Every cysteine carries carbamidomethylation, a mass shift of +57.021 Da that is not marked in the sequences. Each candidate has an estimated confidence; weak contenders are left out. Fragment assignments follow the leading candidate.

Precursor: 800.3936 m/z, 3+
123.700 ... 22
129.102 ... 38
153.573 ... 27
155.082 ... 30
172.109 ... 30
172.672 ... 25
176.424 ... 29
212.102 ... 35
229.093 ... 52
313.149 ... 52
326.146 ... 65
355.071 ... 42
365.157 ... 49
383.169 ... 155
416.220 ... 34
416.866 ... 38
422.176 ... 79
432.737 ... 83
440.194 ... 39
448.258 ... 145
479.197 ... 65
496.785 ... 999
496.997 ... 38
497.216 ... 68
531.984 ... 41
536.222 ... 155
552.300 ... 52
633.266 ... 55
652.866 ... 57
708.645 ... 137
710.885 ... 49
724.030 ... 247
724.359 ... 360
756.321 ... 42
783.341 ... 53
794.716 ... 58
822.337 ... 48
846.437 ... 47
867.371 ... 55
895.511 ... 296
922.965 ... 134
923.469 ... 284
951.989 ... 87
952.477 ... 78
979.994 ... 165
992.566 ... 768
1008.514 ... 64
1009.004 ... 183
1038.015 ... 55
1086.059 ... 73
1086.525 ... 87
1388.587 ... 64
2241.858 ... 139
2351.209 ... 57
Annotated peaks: 895.511 [y(10)], 448.258 [y(10)(2+)], 992.566 [y(11)], 496.785 [y(11)(2+)], 652.866 [y(14)(2+)], 922.965 [y(22)(2+)], 979.994 [y(24)(2+)], 1008.514 [y(25)(2+)], 229.093 [b(4)], 326.146 [b(5)], 383.169 [b(6)], 440.194 [b(7)], 497.216 [b(8)], 822.337 [b(13)], 129.102 [y(1)-H2O], 552.300 [y(12)-NH3(2+)], 365.157 [b(6)-H2O], 422.176 [b(7)-H2O], 479.197 [b(8)-H2O], 536.222 [b(9)-H2O], 633.266 [b(10)-H2O], 1388.587 [b(20)-H2O], 155.082 [int GP], 212.102 [int GGP], 313.149 [int PSQ], 923.469 [y(22)(2+) 13C]
Proposed sequence: GGGGPGGGGPGGGSAGGPSQPPGGGGPGIRK at M+1 (0.90)
Modifications: none | Molecular formula: C98H156N36O35 | Source protein: Far upstream element-binding protein 2 (KHSRP, Q92945) | Position in protein: 41-71 | Species: Homo sapiens | Measured neutral mass: 2398.159 Da (M+1 peak)

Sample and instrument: Source organism: Homo sapiens. The proteins underwent trypsin digestion. The experiment used HCD for fragmentation.